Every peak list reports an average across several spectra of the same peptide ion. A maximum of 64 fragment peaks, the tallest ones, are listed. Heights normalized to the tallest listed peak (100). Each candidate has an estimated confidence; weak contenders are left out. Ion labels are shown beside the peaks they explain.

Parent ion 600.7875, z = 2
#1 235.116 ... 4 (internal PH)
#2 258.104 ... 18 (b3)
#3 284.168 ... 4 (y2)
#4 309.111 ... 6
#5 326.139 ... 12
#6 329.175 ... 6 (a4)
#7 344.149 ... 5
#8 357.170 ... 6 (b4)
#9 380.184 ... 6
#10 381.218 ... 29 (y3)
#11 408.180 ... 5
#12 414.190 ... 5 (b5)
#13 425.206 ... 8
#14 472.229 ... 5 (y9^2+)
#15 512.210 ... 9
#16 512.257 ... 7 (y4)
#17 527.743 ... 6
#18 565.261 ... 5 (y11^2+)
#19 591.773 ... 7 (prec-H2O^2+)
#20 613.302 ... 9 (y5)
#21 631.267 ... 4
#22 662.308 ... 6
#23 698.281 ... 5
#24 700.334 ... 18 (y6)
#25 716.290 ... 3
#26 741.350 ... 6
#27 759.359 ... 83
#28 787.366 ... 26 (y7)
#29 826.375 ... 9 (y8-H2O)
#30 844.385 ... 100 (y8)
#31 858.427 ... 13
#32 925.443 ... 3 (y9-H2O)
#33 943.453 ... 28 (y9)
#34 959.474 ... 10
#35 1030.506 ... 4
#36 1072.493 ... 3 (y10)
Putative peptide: AGEVGSSTMPHK
P(correct): 99%
Mods: none
Formula: C49H81N15O18S
Intensity explained: 61%
Backbone bonds with an ion: 10 of 11
Order taken from the database: H11-K12

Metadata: Material from Zea mays was analysed. Fragmentation used: CID.